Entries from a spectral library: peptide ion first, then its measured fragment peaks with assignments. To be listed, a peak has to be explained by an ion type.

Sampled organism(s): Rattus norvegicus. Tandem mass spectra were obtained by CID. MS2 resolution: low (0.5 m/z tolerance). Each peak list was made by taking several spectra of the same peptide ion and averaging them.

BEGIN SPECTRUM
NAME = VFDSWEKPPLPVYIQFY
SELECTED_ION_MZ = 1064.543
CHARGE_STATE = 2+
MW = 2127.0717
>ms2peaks
	617.20 8 "b5-H2O"
	635.10 11 "b5"
	746.20 15 "b6-H2O"
	764.30 43 "b6"
	765.30 18 "b6 13C"
	884.30 10 "y14++"
	892.30 69 "b7"
	893.30 31 "b7 13C"
	900.50 18 "b15++"
	929.40 70 "y7"
	930.40 35 "y7 13C"
	974.00 46 "b16++"
	1055.60 12 "p-H2O++"
	1199.50 80 "b10"
	1200.50 53 "b10 13C"
	1236.50 100 "y10"
	1237.60 69 "y10 13C"
	1364.60 38 "y11"
	1365.70 29 "y11 13C"
	1395.50 42 "b12"
	1396.60 32 "b12 13C"
	1493.70 19 "y12"
	1494.70 17 "y12 13C"
	1558.60 18 "b13"
	1559.60 14 "b13 13C"
	1671.70 39 "b14"
	1672.70 45 "b14 13C"
END SPECTRUM
Posterior probability: 99%

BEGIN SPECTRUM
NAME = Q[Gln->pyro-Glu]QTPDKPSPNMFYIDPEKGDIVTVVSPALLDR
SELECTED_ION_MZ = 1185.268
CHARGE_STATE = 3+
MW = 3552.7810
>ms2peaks
	684.50 14 "y6"
	771.50 29 "y7"
	772.50 10 "y7 13C"
	792.30 14 "y15++"
	870.60 38 "y8"
	871.60 15 "y8 13C"
	896.10 6 "y17-H2O++"
	905.30 100 "y17++"
	962.80 6 "y18++"
	969.70 14 "y9"
	970.70 7 "y9 13C"
	1001.60 20 "y27+++"
	1070.70 39 "y10"
	1071.80 24 "y10 13C"
	1100.80 5 "y20++"
	1136.90 30 "b20++"
	1169.80 29 "y11"
	1170.80 24 "y11 13C"
	1174.40 6 "y21++"
	1282.80 20 "y12"
	1283.80 12 "y12 13C"
	1345.60 9 "y24++"
	1397.90 5 "y13"
	1428.50 5 "y26-H2O++"
	1437.20 23 "y26++"
	1454.80 18 "y14"
	1455.80 12 "y14 13C"
	1630.70 10 "b14"
	1631.70 6 "b14 13C"
	1690.60 19 "b31++"
	1728.80 5 "b15-NH3"
	1745.80 72 "b15"
	1746.80 55 "b15 13C"
	1809.00 8 "y17"
	1810.10 8 "y17 13C"
END SPECTRUM
Posterior probability: 99%